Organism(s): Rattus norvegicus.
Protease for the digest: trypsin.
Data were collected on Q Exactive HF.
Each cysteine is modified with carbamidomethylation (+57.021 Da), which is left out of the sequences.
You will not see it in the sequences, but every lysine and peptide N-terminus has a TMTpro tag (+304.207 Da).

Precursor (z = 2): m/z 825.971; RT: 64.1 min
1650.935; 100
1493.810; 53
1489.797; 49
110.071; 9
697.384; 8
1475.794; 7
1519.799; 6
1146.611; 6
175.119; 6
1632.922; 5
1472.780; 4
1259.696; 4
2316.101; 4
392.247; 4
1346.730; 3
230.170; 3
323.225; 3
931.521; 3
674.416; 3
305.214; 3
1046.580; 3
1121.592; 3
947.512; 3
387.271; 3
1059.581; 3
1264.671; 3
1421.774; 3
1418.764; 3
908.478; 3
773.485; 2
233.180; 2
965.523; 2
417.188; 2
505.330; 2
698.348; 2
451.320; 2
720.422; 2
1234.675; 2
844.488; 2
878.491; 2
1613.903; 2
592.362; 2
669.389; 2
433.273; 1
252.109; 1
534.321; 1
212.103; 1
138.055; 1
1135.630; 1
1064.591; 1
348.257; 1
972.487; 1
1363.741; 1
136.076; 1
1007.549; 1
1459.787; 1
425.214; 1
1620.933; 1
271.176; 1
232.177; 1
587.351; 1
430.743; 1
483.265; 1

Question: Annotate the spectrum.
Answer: y1+ 175.119, y3+ 387.271, y5+ 587.351, y8+ 844.488, y9+ 931.521, y10+ 1059.581, y11+ 1146.611, y12+ 1259.696, b1+ 392.247, b2+ 505.330, b3+ 592.362, b4+ 720.422, b6+ 878.491, b7+ 965.523, b8+ 1064.591, b9+ 1135.630, b10+ 1264.671, b11+ 1363.741, y2-NH3+ 271.176, y6-NH3+ 669.389, b7-H2O+ 947.512, b8-H2O+ 1046.580, b12-NH3+ 1459.787, precursor+ 1650.935, whole tag 305.214

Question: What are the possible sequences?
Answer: {"SLSQSASVAEVLR": "confident"}

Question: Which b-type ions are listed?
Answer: b1, b2, b3, b4, b6, b7, b8, b9, b10 and b11.

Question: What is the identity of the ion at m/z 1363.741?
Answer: The signal at m/z 1363.741 is annotated b11+: the first 11 residues (SLSQSASVAEV), charge 1+.

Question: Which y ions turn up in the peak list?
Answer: y1, y3, y5, y8, y9, y10, y11 and y12.